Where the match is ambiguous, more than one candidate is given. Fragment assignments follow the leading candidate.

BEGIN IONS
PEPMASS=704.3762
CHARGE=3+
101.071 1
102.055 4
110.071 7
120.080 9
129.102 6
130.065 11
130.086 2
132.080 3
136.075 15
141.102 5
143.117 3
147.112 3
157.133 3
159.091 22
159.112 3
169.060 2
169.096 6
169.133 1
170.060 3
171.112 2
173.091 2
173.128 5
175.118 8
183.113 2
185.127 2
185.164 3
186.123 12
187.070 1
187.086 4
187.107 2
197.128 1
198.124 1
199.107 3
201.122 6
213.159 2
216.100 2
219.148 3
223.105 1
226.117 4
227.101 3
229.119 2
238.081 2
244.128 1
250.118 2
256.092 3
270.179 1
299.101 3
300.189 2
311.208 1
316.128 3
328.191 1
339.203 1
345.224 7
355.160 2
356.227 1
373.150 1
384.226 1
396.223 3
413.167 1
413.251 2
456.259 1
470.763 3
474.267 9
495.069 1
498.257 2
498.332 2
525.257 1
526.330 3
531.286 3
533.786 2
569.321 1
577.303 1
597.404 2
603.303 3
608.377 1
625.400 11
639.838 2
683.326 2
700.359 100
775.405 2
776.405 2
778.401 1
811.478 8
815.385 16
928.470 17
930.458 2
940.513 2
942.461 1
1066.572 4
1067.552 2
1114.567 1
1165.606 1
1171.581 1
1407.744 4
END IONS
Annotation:
ion	m/z
y(1)	175.118
y(3)	345.224
y(4)	474.267
y(5)	603.303
y(6)	700.359
y(7)	815.385
y(8)	928.470
y(10)	1114.567
y(11)	1171.581
b(2)	171.112
b(3)	356.227
b(4)	413.251
b(5)	526.330
b(6)	625.400
b(7)	811.478
b(8)	940.513
b(8)^2	470.763
y(3)-17	328.191
y(4)-18	456.259
y(4)-17^2	229.119
y(6)-17	683.326
b(3)-17	339.203
b(4)-17	396.223
b(4)-18^2	198.124
b(6)-17	608.377
b(10)-18	1066.572
b(10)-17	1067.552
b(10)-18^2	533.786
a(2)	143.117
a(6)	597.404
int SV-28	159.112
int EG-18	169.060
int SV-18	169.096
int LV-28	185.164
int EG	187.070
int SV	187.107
int PE-28	199.107
int LV	213.159
int GSV-18	226.117
int PE	227.101
int GSV	244.128
int GLV	270.179
int SVL	300.189
int WE	316.128
int WEG	373.150
int PEEG	413.167
E immonium	102.055
W immonium	159.091
Best hit: GIK[+57.0215]GLVWEGSVLDPEEGIR
Confidence: 90%
Molecular formula: C94H151N25O30 | Precursor mass error: +0.4 ppm | Protein: Citrate synthase (DASC09_048470, A0AAV5QSZ0) | Position in protein: 78-96

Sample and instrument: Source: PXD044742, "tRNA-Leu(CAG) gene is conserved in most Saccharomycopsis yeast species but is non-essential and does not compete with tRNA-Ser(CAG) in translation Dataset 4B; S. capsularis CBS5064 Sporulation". The sample comes from Saccharomycopsis capsularis. The study asks whether the conserved tRNA-Leu(CAG) gene of Saccharomycopsis yeasts causes CUG codons to be read as leucine as well as serine, particularly in meiosis and sporulation genes. This dataset holds shotgun proteomics of sporulating Saccharomycopsis capsularis strain CBS 5064 cultures, searched for CUG-site amino acid identity. The sample: strain: CBS 5064; material: cells; treatment: sporulation conditions; medium: YM agar; time: 24 days at 25 °C. Protein cleavage by trypsin. These spectra were measured on Q Exactive. Where isotope peaks gave a fragment's charge, it was converted to its singly charged m/z.